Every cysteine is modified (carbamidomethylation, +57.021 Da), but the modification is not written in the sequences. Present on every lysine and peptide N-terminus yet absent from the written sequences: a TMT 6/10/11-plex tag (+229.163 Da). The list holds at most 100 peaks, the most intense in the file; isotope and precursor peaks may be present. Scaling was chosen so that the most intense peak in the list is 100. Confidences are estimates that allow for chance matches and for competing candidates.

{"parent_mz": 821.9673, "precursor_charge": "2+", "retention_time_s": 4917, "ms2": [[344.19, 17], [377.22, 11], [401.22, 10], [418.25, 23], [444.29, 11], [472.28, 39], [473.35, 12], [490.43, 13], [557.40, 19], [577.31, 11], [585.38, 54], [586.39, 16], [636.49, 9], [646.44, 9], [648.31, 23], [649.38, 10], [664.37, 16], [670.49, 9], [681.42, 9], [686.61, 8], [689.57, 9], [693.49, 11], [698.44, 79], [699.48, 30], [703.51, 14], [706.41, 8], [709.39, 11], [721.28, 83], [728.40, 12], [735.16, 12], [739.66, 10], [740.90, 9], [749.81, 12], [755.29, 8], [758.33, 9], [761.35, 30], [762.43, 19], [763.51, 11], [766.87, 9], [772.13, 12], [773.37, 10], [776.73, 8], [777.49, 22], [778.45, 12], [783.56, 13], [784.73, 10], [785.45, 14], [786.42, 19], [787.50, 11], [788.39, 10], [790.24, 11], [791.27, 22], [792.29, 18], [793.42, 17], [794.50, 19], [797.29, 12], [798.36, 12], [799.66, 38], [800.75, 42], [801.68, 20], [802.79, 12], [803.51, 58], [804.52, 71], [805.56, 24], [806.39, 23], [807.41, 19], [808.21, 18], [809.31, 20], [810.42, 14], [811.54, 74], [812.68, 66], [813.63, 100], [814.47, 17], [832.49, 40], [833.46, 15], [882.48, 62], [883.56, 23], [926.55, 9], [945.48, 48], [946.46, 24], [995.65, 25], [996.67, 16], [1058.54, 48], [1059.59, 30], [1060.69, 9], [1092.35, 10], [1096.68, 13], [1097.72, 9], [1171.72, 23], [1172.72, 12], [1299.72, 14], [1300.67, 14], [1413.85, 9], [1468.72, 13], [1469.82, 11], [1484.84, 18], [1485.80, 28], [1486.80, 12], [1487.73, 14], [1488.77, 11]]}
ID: NQLLLALTENER
Probability: 99%
Other candidates: none
Mods: only the fixed ones | Elemental formula: C68[13C]4H124N19[15N]O23 | Bonds covered: 9 of 11 | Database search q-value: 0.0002 | From protein: ABC1 atypical kinase-like domain-containing protein (Synpcc7942_0708, Q31QC9) | Precursor neutral mass: 1641.920 Da
Annotated peaks: {"344.19": "b(1)", "401.22": "y(3)-NH3", "418.25": "y(3)", "444.29": "a(2)", "472.28": "b(2)", "473.35": "b(2) iso1", "557.40": "a(3)", "585.38": "b(3)", "586.39": "b(3) iso1", "648.31": "y(5)", "649.38": "y(5) iso1", "670.49": "a(4)", "681.42": "b(4)-NH3", "698.44": "b(4)", "699.48": "b(4) iso1", "761.35": "y(6)", "762.43": "y(6) iso1", "783.56": "a(5)", "794.50": "b(5)-NH3", "811.54": "b(5)", "832.49": "y(7)", "833.46": "y(7) iso1", "882.48": "b(6)", "883.56": "b(6) iso1", "945.48": "y(8)", "946.46": "y(8) iso1", "995.65": "b(7)", "996.67": "b(7) iso1", "1058.54": "y(9)", "1059.59": "y(9) iso1", "1096.68": "b(8)", "1097.72": "b(8) iso1", "1171.72": "y(10)", "1172.72": "y(10) iso1", "1299.72": "y(11)"}

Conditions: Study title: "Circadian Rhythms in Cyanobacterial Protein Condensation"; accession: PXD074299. Sample: Synechococcus elongatus PCC 7942 = FACHB-805. Sample conditions: strain: PCC 7942; time: dawn; extract: soluble supernatant fraction. Digest: trypsin. Instrument: Orbitrap Fusion Lumos (fragmentation by CID). Fragments were measured at unit resolution, so match them within 0.5 m/z.